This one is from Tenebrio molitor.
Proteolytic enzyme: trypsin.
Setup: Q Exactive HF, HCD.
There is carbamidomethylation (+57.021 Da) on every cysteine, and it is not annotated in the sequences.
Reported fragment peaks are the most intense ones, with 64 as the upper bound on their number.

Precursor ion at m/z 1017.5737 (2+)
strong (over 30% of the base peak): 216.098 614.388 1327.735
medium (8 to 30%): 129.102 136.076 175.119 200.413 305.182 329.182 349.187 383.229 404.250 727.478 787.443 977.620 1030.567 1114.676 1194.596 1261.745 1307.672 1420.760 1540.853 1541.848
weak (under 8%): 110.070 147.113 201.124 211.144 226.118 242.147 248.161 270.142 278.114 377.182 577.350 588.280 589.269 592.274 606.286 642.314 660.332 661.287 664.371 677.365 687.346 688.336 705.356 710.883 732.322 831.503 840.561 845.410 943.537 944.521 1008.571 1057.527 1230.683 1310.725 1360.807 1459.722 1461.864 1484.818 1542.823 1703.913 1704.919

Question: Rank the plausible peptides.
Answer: LSGDSLTVFHHILPLVGTK (0.99)

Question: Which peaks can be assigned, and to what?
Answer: 110.07 immonium H, 129.10 y1-18, 147.11 y1, 201.12 b2, 248.16 y2, 305.18 y3, 404.25 y4, 614.39 y6, 710.88 b13(2+), 727.48 y7, 840.56 y8, 944.52 b18(2+), 977.62 y9, 1008.57 precursor-18(2+), 1057.53 b10, 1114.68 y10, 1194.60 b11, 1261.75 y11, 1307.67 b12, 1360.81 y12, 1420.76 b13, 1461.86 y13

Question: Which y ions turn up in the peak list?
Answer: y1, y2, y3, y4, y6, y7, y8, y9, y10, y11, y12 and y13.

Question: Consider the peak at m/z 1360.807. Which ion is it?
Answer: mz=1360.807; ion=y12; description=the last 12 residues (VFHHILPLVGTK), charge 1+